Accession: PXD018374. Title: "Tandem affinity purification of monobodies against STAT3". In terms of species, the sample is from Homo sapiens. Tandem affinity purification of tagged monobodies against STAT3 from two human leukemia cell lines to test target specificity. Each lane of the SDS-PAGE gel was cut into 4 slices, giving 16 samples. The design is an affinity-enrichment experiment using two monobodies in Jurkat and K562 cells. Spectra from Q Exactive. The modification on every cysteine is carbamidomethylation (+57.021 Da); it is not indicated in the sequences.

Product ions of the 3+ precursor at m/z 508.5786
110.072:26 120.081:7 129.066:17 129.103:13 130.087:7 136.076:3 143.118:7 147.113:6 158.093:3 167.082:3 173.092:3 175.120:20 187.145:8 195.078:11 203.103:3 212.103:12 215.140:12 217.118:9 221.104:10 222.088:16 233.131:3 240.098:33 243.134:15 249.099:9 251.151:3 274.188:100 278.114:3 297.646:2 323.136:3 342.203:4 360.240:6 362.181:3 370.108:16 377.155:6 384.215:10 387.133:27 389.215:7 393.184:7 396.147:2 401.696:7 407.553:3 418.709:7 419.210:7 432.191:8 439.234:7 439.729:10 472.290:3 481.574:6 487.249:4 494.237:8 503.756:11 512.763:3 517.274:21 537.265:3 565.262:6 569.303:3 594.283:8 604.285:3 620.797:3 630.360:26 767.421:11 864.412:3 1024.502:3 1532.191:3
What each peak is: y1 +R at 175.12, y2 +V at 274.19, y3 +D at 389.22, y4 +Q at 517.27, y5 +L at 630.36, y6 +H at 767.42, y6++ at 384.22, y8++ +EQ at 512.76, y9++ +L at 569.30, b2 +(pyro)-QQ at 240.10, b3 +M(ox) at 387.13, y1-NH3 at 158.09, y7-H2O++ at 439.23, y7-NH3++ at 439.73, y8-H2O++ at 503.76, b2-H2O at 222.09, b3-CH4SO at 323.14, b3-NH3 at 370.11, b5-CH4SO at 565.26, a2 at 212.10, precursor-CH4SO+++ at 487.25, internal LE-CO at 215.14, internal LE at 243.13, internal HL at 251.15, internal HLQD at 494.24, Imm-H at 110.07
Best match: (pyro)-QQM(ox)LEQHLQDVR
Confidence in the match: high
Chemical formula: C63H102N20O22S
Calculated monoisotopic mass: 1522.7198 Da
Precursor error: -3.8 ppm